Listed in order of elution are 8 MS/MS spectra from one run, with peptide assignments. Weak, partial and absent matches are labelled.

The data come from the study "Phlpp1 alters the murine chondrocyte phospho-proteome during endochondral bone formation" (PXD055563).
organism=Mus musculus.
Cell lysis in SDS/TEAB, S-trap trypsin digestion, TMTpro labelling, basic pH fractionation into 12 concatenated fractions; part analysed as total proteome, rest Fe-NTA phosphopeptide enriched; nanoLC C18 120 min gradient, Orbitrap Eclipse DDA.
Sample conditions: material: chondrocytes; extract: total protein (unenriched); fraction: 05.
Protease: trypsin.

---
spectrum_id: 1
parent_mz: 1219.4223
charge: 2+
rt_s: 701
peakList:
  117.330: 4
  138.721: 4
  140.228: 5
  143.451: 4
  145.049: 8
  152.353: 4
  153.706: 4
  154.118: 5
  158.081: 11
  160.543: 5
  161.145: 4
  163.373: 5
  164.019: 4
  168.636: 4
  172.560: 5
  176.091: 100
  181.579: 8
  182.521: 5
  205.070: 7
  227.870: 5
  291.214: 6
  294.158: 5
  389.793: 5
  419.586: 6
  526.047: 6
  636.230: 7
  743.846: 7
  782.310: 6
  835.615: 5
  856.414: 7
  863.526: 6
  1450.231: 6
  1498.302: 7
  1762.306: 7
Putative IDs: not identified

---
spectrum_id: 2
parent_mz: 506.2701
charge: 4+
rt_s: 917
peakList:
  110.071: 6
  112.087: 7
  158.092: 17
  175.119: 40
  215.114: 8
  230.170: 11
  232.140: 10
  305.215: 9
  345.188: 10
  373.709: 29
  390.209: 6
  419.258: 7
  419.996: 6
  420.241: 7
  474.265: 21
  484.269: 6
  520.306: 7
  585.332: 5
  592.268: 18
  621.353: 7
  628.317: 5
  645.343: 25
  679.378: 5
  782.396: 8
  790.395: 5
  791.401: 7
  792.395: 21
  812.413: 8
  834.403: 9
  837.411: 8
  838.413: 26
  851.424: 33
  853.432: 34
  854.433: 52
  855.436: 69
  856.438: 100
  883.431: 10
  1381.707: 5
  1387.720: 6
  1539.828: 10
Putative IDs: not identified

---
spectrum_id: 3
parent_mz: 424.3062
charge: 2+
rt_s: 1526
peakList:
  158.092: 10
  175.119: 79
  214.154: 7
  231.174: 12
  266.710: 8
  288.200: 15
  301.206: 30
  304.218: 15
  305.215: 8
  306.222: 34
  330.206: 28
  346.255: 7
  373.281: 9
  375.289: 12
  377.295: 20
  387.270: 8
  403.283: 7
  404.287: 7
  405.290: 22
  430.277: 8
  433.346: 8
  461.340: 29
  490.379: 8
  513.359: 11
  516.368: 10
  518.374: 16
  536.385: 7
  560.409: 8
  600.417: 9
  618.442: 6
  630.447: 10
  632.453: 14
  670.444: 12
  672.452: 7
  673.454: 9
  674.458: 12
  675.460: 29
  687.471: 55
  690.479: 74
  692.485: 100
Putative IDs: no reliable match

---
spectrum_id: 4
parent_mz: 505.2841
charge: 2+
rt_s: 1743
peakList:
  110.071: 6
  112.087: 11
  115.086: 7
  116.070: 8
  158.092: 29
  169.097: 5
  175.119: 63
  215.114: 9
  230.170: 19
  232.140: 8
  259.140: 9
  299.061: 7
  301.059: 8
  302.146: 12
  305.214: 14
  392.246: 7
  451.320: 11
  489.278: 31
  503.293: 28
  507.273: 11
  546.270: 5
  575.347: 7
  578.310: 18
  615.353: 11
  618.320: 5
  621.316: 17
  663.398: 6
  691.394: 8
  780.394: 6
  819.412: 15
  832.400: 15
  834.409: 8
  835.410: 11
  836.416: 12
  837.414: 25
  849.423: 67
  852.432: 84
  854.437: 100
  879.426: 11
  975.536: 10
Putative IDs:
1) (tmtpro)-SEGLSGR, probability 95%
Identified fragments: 175.119 = y1, 232.140 = y2, 489.278 = y5, 618.320 = y6, 392.246 = b1, 578.310 = b3, 691.394 = b4, 158.092 = y1-NH3, 215.114 = y2-NH3, 302.146 = y3-NH3, 663.398 = a4, 112.087 = immonium R-NH3, 305.214 = whole tag

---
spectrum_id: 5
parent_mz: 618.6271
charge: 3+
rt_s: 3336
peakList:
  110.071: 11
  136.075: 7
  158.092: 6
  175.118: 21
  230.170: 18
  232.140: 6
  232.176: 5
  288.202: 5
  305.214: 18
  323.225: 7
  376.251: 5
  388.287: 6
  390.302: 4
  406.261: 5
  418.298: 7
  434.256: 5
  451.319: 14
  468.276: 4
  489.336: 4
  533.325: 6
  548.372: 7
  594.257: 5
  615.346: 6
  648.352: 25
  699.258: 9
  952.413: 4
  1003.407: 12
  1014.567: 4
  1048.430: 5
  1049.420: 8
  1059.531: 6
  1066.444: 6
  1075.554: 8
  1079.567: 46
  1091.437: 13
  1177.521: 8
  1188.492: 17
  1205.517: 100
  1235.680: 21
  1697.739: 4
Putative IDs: no confident match

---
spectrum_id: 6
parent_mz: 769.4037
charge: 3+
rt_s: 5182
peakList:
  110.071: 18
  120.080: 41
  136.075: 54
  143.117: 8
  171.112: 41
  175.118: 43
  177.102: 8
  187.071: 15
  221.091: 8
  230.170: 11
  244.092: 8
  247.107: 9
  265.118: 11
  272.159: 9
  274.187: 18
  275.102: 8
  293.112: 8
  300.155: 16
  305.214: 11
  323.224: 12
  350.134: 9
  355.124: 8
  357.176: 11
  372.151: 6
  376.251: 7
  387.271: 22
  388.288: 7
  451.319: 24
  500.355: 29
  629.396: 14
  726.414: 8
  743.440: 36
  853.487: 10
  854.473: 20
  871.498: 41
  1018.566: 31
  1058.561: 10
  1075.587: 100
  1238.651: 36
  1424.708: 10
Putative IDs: unidentified

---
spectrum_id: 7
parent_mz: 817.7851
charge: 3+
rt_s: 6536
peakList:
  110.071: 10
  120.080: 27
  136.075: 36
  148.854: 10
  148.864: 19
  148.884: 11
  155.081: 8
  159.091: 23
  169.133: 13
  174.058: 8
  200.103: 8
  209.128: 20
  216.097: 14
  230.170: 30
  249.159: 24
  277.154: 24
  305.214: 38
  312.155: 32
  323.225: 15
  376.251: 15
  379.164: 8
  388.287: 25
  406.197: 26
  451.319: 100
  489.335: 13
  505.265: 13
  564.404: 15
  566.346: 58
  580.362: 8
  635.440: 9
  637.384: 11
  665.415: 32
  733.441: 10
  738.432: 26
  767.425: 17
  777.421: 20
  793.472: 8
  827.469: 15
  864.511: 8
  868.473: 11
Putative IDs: not identified

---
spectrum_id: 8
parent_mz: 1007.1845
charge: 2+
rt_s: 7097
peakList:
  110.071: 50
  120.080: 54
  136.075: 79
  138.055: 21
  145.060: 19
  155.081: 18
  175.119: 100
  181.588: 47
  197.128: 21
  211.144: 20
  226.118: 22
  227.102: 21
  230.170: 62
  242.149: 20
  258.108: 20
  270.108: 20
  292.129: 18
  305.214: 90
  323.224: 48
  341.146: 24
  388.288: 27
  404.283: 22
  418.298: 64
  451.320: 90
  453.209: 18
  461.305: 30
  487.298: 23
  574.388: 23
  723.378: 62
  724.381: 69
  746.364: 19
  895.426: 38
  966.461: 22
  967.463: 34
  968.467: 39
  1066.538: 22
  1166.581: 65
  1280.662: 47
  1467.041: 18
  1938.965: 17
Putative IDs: not identified